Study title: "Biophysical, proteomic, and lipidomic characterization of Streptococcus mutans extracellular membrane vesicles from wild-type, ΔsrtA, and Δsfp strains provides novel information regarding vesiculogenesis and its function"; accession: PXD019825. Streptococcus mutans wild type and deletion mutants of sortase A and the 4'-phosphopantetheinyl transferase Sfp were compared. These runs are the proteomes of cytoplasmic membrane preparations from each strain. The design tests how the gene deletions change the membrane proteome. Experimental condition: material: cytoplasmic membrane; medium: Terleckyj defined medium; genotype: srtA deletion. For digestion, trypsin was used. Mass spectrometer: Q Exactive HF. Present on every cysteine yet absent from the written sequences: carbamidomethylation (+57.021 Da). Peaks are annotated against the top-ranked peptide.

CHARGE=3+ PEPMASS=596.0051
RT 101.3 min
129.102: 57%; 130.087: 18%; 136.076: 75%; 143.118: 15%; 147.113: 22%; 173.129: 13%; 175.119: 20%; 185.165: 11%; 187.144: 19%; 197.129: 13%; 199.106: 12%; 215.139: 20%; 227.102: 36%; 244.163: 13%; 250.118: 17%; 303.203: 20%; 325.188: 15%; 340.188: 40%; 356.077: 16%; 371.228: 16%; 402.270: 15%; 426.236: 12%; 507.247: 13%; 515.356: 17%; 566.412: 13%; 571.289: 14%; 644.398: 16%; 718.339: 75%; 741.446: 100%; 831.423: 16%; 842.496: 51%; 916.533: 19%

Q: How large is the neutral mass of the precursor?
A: 1784.993 Da. Working: subtract the proton mass 1.00728 from the m/z, then multiply by 3.

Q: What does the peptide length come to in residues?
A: 16 residues.

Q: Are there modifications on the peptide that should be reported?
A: No modifications to list.

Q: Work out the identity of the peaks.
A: [(147.11, "y1"), (303.20, "y3"), (402.27, "y4"), (515.36, "y5"), (644.40, "y6"), (741.45, "y7"), (371.23, "y7^2"), (842.50, "y8"), (325.19, "b3"), (426.24, "b4"), (718.34, "b6"), (831.42, "b7"), (129.10, "y1-18"), (130.09, "y1-17"), (571.29, "b5-18"), (187.14, "internal LT-28"), (197.13, "internal LT-18"), (199.11, "internal TP"), (215.14, "internal LT"), (227.10, "internal PE"), (340.19, "internal PEL"), (507.25, "internal LTYE"), (136.08, "immonium Y")]

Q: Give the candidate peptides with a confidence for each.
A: NPLTYEIITPELVGVK
Probability correct: 99%